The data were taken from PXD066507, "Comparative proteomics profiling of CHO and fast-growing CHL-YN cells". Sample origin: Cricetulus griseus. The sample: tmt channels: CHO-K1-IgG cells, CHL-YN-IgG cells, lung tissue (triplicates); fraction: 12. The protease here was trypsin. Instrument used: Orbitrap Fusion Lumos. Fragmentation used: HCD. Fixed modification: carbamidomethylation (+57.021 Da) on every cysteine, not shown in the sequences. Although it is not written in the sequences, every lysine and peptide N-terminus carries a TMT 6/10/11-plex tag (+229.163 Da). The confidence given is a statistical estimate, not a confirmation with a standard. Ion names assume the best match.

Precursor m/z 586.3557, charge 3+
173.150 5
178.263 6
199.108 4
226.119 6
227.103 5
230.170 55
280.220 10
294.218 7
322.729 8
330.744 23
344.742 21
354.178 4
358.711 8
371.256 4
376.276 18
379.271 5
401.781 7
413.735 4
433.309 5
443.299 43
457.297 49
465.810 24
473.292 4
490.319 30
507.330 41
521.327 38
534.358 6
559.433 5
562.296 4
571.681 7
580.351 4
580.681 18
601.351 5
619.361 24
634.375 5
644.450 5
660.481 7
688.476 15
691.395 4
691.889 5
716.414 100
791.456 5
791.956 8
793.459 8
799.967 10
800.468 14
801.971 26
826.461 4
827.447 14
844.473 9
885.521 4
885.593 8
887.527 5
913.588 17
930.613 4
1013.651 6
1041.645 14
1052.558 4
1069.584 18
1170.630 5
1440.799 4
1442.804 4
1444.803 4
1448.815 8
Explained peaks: 716.414 (y4), 230.170 (whole tag), 457.297 (b4++), 521.327 (b5++), 490.319 (y2), 619.361 (y3), 344.742 (b2++), 1069.584 (y7), 580.681 (precursor-NH3+++), 376.276 (y1), 913.588 (b4), 688.476 (b2), 827.447 (y5-NH3), 1041.645 (b5), 844.473 (y5), 885.593 (a4), 358.711 (y4++), 294.218 (b1++), 660.481 (a2), 1013.651 (a5), 226.119 (internal PQ), 1170.630 (y8), 634.375 (b7++), 601.351 (y3-H2O), 227.103 (internal PE), 559.433 (a1), 199.108 (internal TP), 826.461 (y5-H2O), 413.735 (y5-H2O++), 354.178 (internal PQQ), 1052.558 (y7-NH3), 691.395 (b8++), 580.351 (precursor-H2O+++), 473.292 (y2-NH3)
Rank 1: KTPQQPENK
P(correct): 99%
Formula: C69[13C]12H136N17[15N]3O22 | Order not fixed by the main ion series: P3-Q4